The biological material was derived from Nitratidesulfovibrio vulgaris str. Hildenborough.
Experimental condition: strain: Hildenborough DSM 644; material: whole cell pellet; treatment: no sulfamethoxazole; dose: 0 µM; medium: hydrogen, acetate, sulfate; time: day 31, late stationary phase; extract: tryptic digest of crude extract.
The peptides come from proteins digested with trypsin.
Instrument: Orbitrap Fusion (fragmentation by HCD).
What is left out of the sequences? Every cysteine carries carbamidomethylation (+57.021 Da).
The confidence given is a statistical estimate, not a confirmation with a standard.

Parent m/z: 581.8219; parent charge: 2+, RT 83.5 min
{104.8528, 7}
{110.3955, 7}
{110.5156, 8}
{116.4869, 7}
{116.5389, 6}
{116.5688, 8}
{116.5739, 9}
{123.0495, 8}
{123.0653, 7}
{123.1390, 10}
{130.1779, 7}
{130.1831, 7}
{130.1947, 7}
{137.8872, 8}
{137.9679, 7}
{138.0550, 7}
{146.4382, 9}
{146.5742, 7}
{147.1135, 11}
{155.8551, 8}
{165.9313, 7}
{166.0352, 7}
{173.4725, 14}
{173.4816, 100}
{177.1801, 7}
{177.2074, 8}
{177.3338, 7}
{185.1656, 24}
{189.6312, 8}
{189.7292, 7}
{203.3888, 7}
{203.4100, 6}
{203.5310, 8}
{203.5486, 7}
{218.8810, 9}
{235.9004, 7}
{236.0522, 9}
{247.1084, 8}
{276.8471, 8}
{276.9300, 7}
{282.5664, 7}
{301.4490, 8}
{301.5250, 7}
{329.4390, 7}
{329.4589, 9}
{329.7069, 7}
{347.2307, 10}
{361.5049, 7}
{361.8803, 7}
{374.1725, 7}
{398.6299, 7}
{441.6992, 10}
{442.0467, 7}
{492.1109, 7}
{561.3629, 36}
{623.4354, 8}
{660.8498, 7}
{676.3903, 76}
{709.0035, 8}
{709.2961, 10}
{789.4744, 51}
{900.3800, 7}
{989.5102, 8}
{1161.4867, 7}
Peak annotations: y(1) = 147.11, y(3) = 347.23, y(5) = 561.36, y(6) = 676.39, y(7) = 789.47, b(3) = 374.17, a(2) = 247.11
Sequence: [Gln->pyro-Glu]-QYVIDTLSIK
Posterior probability: 99%
Close rivals: nothing close
Molecular formula: C54H87N11O17
Calculated monoisotopic mass: 1161.6281 Da
Matched intensity: 27%
Bond coverage: 5 of 9
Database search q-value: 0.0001
Protein match: Cytokinin riboside 5'-monophosphate phosphoribohydrolase (DVU_1529, Q72BV5)
Species: Nitratidesulfovibrio vulgaris
Observed mass: 1161.629 Da